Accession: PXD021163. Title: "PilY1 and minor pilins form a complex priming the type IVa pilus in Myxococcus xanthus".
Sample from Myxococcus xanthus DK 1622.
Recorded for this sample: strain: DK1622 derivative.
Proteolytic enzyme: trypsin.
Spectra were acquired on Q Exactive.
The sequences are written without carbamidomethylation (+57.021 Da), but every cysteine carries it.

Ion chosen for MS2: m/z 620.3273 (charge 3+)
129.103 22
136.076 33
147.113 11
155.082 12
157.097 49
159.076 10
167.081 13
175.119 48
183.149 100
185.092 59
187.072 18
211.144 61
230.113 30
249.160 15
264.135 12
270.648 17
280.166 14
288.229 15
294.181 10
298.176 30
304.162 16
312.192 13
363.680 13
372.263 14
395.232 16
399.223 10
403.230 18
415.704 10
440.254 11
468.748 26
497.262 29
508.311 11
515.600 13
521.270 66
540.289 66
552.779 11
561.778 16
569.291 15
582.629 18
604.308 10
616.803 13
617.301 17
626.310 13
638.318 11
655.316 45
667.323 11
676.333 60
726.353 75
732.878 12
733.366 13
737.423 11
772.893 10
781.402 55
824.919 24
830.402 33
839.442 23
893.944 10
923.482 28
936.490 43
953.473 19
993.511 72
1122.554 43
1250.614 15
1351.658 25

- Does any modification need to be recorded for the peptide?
  No.

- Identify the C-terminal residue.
  R, that is, arginine.

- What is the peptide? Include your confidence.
  IPSPITQEGPIADHVER
Estimated confidence: confident

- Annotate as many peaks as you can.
  int. GP 155.082, int. PS-CO 157.097, int. EG-CO 159.076, int. PS-H2O 167.081, y1 175.119, a2 183.149, int. PS 185.092, int. EG 187.072, b2 211.144, int. TQ 230.113, y4 2+ 270.648, b3-H2O 280.166, int. PIT-H2O 294.181, b3 298.176, y2 304.162, int. PIT 312.192, y6 2+ 363.680, b4 395.232, int. SPIT 399.223, y3 403.230, int. PITQ 440.254, y8 2+ 468.748, y9 2+ 497.262, b5 508.311, y14 3+ 521.270, y4 540.289, y10-H2O 2+ 552.779, y10 2+ 561.778, int. PITQE 569.291, y16 3+ 582.629, y11-H2O 2+ 616.803, y11-NH3 2+ 617.301, int. PITQEG 626.310, y5 655.316, y12-H2O 2+ 667.323, y12 2+ 676.333, y6 726.353, y13 2+ 732.878, b7 737.423, y14-NH3 2+ 772.893, y14 2+ 781.402, y15 2+ 824.919, y7 839.442, b9 923.482, y8 936.490, y9 993.511, y10 1122.554, y11 1250.614, y12 1351.658